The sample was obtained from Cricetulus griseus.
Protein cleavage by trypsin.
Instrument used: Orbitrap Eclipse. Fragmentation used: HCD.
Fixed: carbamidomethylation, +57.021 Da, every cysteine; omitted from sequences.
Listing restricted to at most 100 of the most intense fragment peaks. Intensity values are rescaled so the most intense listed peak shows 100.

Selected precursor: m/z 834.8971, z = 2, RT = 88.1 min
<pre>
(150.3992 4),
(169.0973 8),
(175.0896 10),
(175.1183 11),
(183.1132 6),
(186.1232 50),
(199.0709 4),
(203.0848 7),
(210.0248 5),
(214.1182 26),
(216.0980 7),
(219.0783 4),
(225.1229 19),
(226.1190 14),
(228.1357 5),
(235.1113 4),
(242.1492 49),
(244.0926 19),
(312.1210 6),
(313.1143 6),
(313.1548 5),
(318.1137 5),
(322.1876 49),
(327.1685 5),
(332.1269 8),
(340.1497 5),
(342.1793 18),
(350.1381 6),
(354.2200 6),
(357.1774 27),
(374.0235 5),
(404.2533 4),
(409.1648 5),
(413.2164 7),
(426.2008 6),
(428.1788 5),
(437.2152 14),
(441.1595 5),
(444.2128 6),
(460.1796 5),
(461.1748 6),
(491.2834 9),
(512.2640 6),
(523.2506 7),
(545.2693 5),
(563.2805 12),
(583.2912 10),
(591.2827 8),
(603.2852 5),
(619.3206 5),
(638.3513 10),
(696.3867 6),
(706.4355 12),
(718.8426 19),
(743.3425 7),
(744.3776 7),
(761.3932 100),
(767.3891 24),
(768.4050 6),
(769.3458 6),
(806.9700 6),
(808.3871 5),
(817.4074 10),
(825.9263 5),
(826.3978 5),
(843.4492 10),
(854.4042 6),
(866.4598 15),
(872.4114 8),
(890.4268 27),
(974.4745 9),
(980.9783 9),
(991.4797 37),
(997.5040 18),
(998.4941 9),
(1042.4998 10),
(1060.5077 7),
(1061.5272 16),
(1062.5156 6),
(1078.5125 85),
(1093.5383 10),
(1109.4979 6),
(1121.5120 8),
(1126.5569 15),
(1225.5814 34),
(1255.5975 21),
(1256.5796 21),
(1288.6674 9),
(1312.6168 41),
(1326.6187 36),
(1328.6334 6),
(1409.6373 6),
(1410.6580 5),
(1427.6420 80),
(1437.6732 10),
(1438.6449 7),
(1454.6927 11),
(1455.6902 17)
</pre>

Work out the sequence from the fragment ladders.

Precursor at m/z 834.8971 and 2+, hence neutral mass 1667.780 Da.

y series, reading in from the C-terminus, initial value water plus a proton (19.018):
y1 175.1183: +156.1005 = R
y2 322.1876: +147.0693 = F
y3 437.2152: +115.0276 = D
y? 761.3932: +324.1780 = a gap of unknown composition
y? 890.4268: +129.0336 = E
y? 991.4797: +101.0529 = T
y? 1078.5125: +87.0328 = S
y? 1225.5814: +147.0689 = F
y? 1312.6168: +87.0354 = S
y? 1427.6420: +115.0252 = D
Final y -> MH+: 241.14 = a mass that would fit L/I + Q

b-ion ladder, read starting at the N-terminus, from a single proton (1.007):
b2 242.1492: +241.1419 = a mass that would fit L/I + Q
b3 357.1774: +115.0282 = D
b4 444.2128: +87.0354 = S
b5 591.2827: +147.0699 = F

Reading, N- to C-terminus: {241.1419}DSFSTE{324.1780}DFR (unresolved stretches are given as masses).

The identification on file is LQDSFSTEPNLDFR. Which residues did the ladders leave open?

241.1419 Da is LQ, whose residues add up to 241.143.
324.1780 Da is PNL, whose residues add up to 324.180.
The whole peptide comes to 1667.779 Da, against 1667.780 measured.

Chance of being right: 99%
Fragment assignments: 175.12 y1, 216.10 internal QD-CO, 225.12 b2-NH3, 228.14 internal NL, 242.15 b2, 244.09 internal QD, 322.19 y2, 340.15 b3-NH3, 357.18 b3, 426.20 b4-H2O, 437.22 y3, 444.21 b4, 563.28 a5, 591.28 b5, 744.38 y6-NH3, 761.39 y6, 769.35 y13-H2O^2+, 872.41 y7-H2O, 890.43 y7, 991.48 y8, 1060.51 y9-H2O, 1078.51 y9, 1225.58 y10, 1312.62 y11, 1409.64 y12-H2O, 1427.64 y12
Probable second peptide in the scan: NVQAEEMVEFSSGLK (2+), giving 214.12 b2, 342.18 b3, 404.25 y4, 413.22 b4, 491.28 y5, 638.35 y6, 767.39 y7, 866.46 y8, 997.50 y9, 1326.62 y12